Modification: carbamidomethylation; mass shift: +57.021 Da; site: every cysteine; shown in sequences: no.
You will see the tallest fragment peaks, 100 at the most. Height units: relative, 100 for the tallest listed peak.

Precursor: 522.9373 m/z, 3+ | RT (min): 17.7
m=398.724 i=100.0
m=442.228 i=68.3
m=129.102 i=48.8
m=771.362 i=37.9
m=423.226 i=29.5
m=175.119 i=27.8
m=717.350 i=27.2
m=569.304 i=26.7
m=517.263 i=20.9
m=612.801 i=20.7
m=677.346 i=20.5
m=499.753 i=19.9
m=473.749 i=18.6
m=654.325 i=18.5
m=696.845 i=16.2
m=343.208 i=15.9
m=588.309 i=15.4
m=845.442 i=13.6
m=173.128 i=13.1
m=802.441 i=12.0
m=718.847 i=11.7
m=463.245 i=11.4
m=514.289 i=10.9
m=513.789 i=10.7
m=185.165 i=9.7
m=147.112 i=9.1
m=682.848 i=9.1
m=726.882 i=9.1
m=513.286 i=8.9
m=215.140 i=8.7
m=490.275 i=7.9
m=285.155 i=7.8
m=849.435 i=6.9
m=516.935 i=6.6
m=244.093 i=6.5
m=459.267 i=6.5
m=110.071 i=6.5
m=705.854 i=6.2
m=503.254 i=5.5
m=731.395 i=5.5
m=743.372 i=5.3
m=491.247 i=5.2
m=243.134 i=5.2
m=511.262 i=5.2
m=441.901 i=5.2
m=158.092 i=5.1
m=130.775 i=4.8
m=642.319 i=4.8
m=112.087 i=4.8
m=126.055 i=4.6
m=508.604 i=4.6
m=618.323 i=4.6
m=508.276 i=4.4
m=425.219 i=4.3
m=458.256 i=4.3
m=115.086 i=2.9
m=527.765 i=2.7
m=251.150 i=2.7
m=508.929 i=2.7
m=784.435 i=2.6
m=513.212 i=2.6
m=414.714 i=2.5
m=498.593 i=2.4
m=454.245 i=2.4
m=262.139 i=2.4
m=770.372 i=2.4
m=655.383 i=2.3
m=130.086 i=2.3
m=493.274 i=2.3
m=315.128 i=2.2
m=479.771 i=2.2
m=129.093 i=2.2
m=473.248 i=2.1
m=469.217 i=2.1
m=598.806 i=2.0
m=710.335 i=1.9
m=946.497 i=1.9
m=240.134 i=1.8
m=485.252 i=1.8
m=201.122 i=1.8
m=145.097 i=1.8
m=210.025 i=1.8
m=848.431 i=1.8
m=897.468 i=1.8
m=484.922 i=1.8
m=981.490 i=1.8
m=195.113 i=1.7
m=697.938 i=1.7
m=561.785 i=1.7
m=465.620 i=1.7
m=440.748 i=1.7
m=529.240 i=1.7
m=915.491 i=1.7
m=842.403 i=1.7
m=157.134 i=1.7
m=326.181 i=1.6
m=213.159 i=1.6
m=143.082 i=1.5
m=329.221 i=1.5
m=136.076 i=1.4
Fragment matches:
| m/z | ion |
|---|---|
| 175.119 | y1 +R |
| 343.208 | y3 +PA |
| 569.304 | y5 +PE |
| 285.155 | y5++ |
| 398.724 | y7++ +AR |
| 463.245 | y8++ +E |
| 527.765 | y9++ +Q(deam) |
| 442.228 | y11+++ +NR |
| 243.134 | b2 +LE |
| 642.319 | b5 +NRQ(deam) |
| 771.362 | b6 +E |
| 842.403 | b7 +A |
| 499.753 | b8++ +R |
| 612.801 | b10++ +PE |
| 696.845 | b12++ +PA |
| 158.092 | y1-NH3 |
| 326.181 | y3-NH3 |
| 454.245 | y4-H2O |
| 654.325 | y11-NH3++ |
| 718.847 | y12-NH3++ |
| 215.140 | a2 |
| 743.372 | a6 |
| 516.935 | p-H2O+++ |
| 517.263 | p-NH3+++ |
| 244.093 | EN internal |
| 529.240 | ENRQ(deam) internal |
| 112.087 | imm(R-NH3) |
Assignment: LENRQ(deam)EARPEPAR (high); alternatively LEN(deam)RQEARPEPAR (very low)
PTMs: deamidation on Q5
Formula: C64H107N23O23
Monoisotopic mass: 1565.7910 Da
Error: -0.6 ppm
Intensity explained: 51%
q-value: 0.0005
Source protein: Double-stranded RNA-specific adenosine deaminase (ADAR, P55265)
Order taken from the database: L1-E2, N3-R4, P9-E10, P11-A12

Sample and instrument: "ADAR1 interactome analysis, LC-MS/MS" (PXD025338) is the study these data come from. This one is from Homo sapiens. The study examines how the E3 ubiquitin ligase SMURF2 regulates the RNA editing enzyme ADAR1p110 and its protein-protein interactions. Tagged ADAR1p110 or MYC-tagged proteins were immunoprecipitated from transduced HEK-293T cells and the co-purified proteins were identified by LC-MS/MS. Proteolysis was carried out with trypsin. MS/MS on Q Exactive, fragmentation by HCD.